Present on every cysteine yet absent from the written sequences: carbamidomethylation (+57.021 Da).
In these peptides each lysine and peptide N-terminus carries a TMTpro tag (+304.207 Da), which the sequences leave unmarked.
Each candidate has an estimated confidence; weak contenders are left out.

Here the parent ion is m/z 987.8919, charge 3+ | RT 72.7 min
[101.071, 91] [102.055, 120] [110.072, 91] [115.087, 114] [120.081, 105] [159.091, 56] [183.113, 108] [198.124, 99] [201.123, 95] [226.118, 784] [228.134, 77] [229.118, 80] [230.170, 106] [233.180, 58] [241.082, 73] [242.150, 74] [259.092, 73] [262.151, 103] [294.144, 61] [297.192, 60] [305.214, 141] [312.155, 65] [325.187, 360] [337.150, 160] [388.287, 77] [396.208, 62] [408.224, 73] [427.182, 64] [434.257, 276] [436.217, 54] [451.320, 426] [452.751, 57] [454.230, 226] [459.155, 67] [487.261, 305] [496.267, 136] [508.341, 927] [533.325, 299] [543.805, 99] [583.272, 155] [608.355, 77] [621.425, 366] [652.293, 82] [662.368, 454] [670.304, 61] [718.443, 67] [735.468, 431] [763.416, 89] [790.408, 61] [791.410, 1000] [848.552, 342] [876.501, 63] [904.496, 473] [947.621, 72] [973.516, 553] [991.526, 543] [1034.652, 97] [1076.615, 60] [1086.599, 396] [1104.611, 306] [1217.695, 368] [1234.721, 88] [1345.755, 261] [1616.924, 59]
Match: EVEEISLLQPQVEESVLNLGK (99%)
Modified residues: only the fixed ones
Chemical formula: C119[13C]14H223N27[15N]4O43
Calculated monoisotopic mass: 2960.6567 Da
Precursor error: -1.0 ppm
Bond coverage: 16 of 20
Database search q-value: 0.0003
Taxon: Homo sapiens
Peak assignments: 101.071 imm. Q; 102.055 imm. E; 183.113 internal IS-H2O; 198.124 internal QP-CO; 201.123 internal IS; 226.118 internal QP; 228.134 internal QV; 229.118 internal VE; 241.082 internal EE-H2O; 242.150 internal LQ; 259.092 internal EE; 305.214 cleaved tag; 325.187 internal PQV; 434.257 b1+; 451.320 y1+; 454.230 internal PQVE; 508.341 y2+; 533.325 b2+; 583.272 internal PQVEE; 621.425 y3+; 662.368 b3+; 670.304 internal PQVEES; 718.443 y4-NH3+; 735.468 y4+; 763.416 a4+; 791.410 b4+; 848.552 y5+; 876.501 a5+; 904.496 b5+; 947.621 y6+; 973.516 b6-H2O+; 991.526 b6+; 1034.652 y7+; 1076.615 a7+; 1086.599 b7-H2O+; 1104.611 b7+; 1217.695 b8+; 1345.755 b9+; 1616.924 y12+

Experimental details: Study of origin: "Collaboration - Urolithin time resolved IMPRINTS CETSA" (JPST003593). Taxon: Homo sapiens. Recorded for this sample: strain: HEK293; material: cells; fraction: 8. The sample was digested using trypsin. Note that the data were acquired on Q Exactive with HCD fragmentation.